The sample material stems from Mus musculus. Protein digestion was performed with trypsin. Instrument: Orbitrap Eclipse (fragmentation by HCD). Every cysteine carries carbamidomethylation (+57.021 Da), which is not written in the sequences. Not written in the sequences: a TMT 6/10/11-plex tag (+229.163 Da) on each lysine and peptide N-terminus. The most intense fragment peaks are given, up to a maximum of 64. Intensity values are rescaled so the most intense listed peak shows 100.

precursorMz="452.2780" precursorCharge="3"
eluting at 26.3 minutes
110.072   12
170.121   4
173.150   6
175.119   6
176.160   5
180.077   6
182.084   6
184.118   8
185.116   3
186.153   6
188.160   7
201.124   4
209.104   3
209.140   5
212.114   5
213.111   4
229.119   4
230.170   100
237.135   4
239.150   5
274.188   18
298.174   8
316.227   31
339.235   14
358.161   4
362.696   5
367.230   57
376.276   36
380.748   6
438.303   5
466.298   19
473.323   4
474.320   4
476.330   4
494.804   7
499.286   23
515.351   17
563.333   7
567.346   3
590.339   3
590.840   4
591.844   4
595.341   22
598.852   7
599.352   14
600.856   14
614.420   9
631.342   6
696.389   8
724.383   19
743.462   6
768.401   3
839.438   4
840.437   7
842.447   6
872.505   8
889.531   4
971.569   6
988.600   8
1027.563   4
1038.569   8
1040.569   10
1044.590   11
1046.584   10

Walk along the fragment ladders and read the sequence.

Precursor m/z 452.2780, charge 3+, neutral mass 1353.812 Da.

The y-ion series, read from the C-terminus, with a start of 19.018 (water plus a proton):
y1 376.276: +357.258 = K(+229.16)
y? 889.531: +513.255 = a gap, left open
y? 988.600: +99.069 = V
MH+ minus the last y ion: 366.22 = H with the terminal +229.16

For the b series, read from the N-terminus and start from a proton (1.007):
b1 367.230: +366.223 = H with the terminal +229.16
b2 466.298: +99.068 = V
b3 595.341: +129.043 = E
b4 724.383: +129.042 = E
Mass difference, last b ion to MH+ minus H2O: 612.43 = a gap, left open

Joining the ladders at b 724.383 and y 376.276: 255.17 = possibly R + V

Putting the steps together: HVEE[255.17]K. This is not a full sequence.

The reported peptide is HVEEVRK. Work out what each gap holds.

255.17 = VR (calculated 255.170)
The peptide's calculated mass is 1353.813 Da.

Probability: 0.99
Ion assignments: 230.17 -> intact tag; 367.23 -> b1; 376.28 -> y1; 316.23 -> y3++; 595.34 -> b3; 724.38 -> b4; 466.30 -> b2; 515.35 -> y2-NH3; 339.24 -> a1; 110.07 -> imm H; 614.42 -> y3-NH3; 298.17 -> b3++; 696.39 -> a4; 184.12 -> b1++; 988.60 -> y6; 872.51 -> y5-NH3; 494.80 -> y6++; 380.75 -> y4++; 743.46 -> y4-NH3; 971.57 -> y6-NH3; 362.70 -> b4++; 438.30 -> a2; 889.53 -> y5; 201.12 -> internal VE-CO; 358.16 -> internal VEE; 229.12 -> internal VE; 567.35 -> a3